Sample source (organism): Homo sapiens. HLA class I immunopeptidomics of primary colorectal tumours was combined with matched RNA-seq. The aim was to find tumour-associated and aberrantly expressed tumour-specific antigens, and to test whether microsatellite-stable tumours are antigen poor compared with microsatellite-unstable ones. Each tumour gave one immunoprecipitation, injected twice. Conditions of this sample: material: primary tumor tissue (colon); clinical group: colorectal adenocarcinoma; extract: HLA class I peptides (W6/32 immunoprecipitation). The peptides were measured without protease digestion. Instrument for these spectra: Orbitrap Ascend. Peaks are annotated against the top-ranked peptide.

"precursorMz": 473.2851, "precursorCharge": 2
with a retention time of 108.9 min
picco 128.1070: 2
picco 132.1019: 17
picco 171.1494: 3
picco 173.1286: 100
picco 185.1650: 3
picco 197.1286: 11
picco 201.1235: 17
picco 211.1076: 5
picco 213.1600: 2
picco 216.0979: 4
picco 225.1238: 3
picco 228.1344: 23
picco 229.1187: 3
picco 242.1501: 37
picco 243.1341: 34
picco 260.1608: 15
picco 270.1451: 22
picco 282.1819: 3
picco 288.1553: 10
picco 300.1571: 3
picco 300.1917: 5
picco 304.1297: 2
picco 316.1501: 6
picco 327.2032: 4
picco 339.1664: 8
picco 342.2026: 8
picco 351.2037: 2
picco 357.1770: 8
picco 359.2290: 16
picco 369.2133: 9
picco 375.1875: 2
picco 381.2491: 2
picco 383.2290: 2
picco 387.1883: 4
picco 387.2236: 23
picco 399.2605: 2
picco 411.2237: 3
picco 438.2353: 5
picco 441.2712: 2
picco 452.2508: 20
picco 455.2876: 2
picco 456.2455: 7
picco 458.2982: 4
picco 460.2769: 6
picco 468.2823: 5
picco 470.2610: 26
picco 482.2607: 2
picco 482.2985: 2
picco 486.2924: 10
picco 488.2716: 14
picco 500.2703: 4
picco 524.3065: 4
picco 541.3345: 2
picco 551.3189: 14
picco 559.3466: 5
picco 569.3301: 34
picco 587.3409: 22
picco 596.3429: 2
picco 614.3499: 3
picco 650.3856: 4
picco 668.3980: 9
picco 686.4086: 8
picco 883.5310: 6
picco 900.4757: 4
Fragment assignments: 132.1019 (y1), 173.1286 (a2), 185.1650 (int(LV-CO)), 201.1235 (b2), 213.1600 (int(LV)), 228.1344 (int(VQ)), 242.1501 (y2-H2O), 243.1341 (y2-NH3), 260.1608 (y2), 270.1451 (b3-H2O), 282.1819 (int(SLV-H2O)), 288.1553 (b3), 300.1917 (int(SLV)), 327.2032 (int(VVQ)), 342.2026 (y3-NH3), 357.1770 (b4-H2O), 359.2290 (y3), 375.1875 (b4), 387.2236 (int(SSLV)), 399.2605 (int(SLVV)), 441.2712 (y4-NH3), 458.2982 (y4), 460.2769 (a5), 470.2610 (b5-H2O), 488.2716 (b5), 559.3466 (a6), 569.3301 (b6-H2O), 587.3409 (b6), 668.3980 (b7-H2O), 686.4086 (b7)
Rank 1: SLSSLVVQL (near certain, 99%)
Formula: C42H76N10O14
Monoisotopic mass: 944.5542 Da
Error: +1.5 ppm
Bonds covered: 7 of 8
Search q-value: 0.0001
Taxon: Homo sapiens